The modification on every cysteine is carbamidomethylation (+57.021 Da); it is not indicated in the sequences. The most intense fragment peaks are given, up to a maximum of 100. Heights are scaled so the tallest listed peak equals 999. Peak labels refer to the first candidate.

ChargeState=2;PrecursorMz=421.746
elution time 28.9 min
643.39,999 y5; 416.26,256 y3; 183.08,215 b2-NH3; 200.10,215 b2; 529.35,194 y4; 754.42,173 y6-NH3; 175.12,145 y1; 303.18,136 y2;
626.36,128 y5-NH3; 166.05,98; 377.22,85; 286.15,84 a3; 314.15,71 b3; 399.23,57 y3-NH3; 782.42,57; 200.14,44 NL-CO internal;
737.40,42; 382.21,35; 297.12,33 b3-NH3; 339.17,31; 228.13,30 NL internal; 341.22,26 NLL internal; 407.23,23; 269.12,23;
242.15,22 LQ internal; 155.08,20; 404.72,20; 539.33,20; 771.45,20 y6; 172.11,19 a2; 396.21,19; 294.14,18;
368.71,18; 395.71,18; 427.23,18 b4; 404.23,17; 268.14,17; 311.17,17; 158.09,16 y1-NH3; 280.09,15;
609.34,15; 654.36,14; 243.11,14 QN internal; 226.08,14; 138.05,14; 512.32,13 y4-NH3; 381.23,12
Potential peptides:
1) AQNLLQR	confident
Modified residues: none | Formula: C35H63N13O11 | Bond coverage: 6 of 6 | Species: Homo sapiens

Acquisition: The sample is from Homo sapiens. Digestion protease: trypsin. MS/MS fragmentation: HCD.